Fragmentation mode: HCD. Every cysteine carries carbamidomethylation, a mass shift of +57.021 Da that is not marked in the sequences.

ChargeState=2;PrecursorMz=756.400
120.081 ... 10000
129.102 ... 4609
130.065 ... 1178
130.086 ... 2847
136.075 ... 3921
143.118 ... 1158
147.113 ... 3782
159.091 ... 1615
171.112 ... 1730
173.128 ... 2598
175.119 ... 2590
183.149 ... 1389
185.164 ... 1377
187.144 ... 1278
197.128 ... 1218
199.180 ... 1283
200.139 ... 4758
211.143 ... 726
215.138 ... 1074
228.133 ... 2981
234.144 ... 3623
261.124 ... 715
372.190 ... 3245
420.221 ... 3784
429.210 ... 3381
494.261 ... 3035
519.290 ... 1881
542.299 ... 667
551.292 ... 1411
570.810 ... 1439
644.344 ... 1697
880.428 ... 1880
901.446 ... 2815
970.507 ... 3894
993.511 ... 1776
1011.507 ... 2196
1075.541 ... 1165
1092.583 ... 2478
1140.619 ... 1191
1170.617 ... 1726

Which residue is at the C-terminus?
K (lysine).

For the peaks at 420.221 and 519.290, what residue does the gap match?
The gap amounts to 99.069; the matching residue is valine (V) at residue mass 99.068.

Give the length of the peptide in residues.
Its length is 13 residues.

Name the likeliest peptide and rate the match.
(pyro)-QIFGLSNHLVWSK
Chance of being right: 99%

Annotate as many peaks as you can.
120.081: imm F; 129.102: y1-H2O+; 970.507: y8+; 420.221: y3+; 147.113: y1+; 234.144: y2+; 429.210: b4+; 372.190: b3+; 130.086: y1-NH3+; 1092.583: b10+; 519.290: y4+; 880.428: b8+; 993.511: b9+; 171.112: GL internal; 644.344: y11++; 159.091: imm W; 570.810: y10++; 197.128: a2+; 1140.619: y10+; 1075.541: b10-NH3+; 143.118: GL-CO internal; 542.299: b5+

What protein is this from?
Bifunctional phosphoribosylaminoimidazole carboxylase/phosphoribosylaminoimidazole succinocarboxamide synthetase (PAICS, P22234), residues 389 to 401.